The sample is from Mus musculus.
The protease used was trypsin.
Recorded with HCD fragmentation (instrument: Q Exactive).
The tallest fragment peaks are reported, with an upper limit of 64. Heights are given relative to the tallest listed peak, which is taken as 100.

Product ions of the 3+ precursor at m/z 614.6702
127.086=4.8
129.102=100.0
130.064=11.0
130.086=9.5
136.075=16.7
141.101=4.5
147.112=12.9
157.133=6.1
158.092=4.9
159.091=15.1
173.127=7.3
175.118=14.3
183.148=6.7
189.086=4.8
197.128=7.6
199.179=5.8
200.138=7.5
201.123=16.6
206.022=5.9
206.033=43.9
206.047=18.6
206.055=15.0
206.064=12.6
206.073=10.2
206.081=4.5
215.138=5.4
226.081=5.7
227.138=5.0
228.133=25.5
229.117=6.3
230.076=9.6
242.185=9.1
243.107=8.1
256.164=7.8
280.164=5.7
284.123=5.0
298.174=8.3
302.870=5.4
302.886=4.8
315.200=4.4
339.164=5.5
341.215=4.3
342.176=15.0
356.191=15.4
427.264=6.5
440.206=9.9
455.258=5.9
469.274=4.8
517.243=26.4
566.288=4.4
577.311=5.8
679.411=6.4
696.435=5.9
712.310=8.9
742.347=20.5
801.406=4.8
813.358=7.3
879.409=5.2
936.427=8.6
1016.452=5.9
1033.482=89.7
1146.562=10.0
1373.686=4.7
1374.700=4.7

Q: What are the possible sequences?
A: LKVQNLLPGHEYQFR (very high, 98%)

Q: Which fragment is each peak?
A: 136.08 [Imm-Y], 158.09 [y1-17], 175.12 [y1], 242.19 [b2], 341.22 [int(NLL)], 342.18 [int(VQN)], 356.19 [int(QNL)], 440.21 [y6^2], 455.26 [int(VQNL)], 469.27 [int(QNLL)], 517.24 [y8^2], 679.41 [b6-17], 696.44 [b6], 742.35 [y5], 879.41 [y6], 936.43 [y7], 1016.45 [y8-17], 1033.48 [y8], 1146.56 [y9], 1373.69 [y11], 1374.70 [y11+i]

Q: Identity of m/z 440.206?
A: m/z 440.206: y6^2, the last 6 residues (HEYQFR), charge 2+.